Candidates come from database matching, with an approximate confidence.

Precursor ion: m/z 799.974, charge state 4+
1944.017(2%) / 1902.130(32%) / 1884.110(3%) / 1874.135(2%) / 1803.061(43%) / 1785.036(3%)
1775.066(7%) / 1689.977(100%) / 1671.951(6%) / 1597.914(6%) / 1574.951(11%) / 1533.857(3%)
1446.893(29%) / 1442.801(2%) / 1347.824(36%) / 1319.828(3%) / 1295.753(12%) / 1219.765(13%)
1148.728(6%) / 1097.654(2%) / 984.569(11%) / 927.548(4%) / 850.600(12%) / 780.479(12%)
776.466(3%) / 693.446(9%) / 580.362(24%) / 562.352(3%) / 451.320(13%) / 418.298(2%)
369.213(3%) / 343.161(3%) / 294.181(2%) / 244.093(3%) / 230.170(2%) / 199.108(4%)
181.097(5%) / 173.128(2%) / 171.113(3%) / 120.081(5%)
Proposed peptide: (tmtpro)-LK(tmtpro)PSNAQVQDIVPTIGFSIEK(tmtpro) [0.99]
Calculated mass: 3195.8689 Da
Matched intensity: 94%
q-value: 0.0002
Precursor neutral mass: 3195.867 Da
Residues the ladder does not order: P3-N5, P13-T14
Peak labels:
F immonium: 120.081
int IG: 171.113
int PT-H2O: 181.097
int PT: 199.108
int QD: 244.093
int VQD: 343.161
int PTIG: 369.213
b1: 418.298
y1: 451.320
y2-H2O: 562.352
y2: 580.362
y3: 693.446
y4: 780.479
b2: 850.600
y5: 927.548
y6: 984.569
y7: 1097.654
b5: 1148.728
b6: 1219.765
y9: 1295.753
a7: 1319.828
b7: 1347.824
b8: 1446.893
b9: 1574.951
b10: 1689.977
a11: 1775.066
b11-H2O: 1785.036
b11: 1803.061
a12: 1874.135
b12-H2O: 1884.110
b12: 1902.130

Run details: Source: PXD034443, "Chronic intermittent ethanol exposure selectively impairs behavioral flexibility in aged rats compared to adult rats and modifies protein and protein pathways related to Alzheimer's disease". The sample derives from Rattus norvegicus. Recorded for this sample: material: hippocampus; time: young adult (8 weeks old at start); tmt mix: ethanol gavage and water gavage rats; fraction: 16. Enzymatic digestion was performed using trypsin. Acquisition was done on Q Exactive HF.